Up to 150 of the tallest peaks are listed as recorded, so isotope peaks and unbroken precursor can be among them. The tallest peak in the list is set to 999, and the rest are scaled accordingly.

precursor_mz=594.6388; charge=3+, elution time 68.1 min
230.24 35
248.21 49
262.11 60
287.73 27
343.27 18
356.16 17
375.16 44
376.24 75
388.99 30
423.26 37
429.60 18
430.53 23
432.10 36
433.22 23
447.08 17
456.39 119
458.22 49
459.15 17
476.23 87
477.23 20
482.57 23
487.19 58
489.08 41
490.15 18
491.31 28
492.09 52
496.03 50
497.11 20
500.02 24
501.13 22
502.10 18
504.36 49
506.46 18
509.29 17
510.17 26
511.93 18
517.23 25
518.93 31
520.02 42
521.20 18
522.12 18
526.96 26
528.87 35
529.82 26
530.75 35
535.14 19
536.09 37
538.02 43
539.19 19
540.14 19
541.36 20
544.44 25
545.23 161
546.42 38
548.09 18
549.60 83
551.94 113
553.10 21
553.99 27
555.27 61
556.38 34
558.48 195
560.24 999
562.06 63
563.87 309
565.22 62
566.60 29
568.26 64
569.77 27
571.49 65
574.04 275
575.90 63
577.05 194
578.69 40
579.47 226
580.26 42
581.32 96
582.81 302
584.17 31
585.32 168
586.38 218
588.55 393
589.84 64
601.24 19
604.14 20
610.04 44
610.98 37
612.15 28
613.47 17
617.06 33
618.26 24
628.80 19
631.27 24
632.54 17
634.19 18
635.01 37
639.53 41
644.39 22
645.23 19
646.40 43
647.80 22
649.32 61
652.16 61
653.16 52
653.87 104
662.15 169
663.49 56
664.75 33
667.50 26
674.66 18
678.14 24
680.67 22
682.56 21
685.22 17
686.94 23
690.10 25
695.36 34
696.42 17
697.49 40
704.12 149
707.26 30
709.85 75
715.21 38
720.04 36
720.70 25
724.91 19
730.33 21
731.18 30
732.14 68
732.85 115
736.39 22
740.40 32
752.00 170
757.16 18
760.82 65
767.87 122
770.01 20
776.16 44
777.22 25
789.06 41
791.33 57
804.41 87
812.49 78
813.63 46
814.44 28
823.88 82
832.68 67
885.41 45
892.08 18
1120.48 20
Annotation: 375.16 y3+; 476.23 y4+; 477.23 y4+ iso1; 545.23 b3-H2O+; 546.42 b3-H2O+ iso1; 588.55 precursor-H2O+++; 653.87 b9++; 662.15 y5+ or b4+; 704.12 b10++; 752.00 b11-H2O++; 776.16 b5+; 777.22 b5+ iso1; 791.33 y6+; 804.41 b12++
Putative peptide: (+229.16)-DAFVNSQEWTLSR
Est. probability: 0.90
Runners-up: none found
Formula: C76[13C]4H121N20[15N]O25
Theoretical neutral mass: 1780.8947 Da
Explained intensity: 17%
Neutral mass: 1780.895 Da

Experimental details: The biological material was derived from Mus musculus. The digest was prepared with trypsin. Which fragmentation method? CID. Fragments were measured at unit resolution, so match them within 0.5 m/z.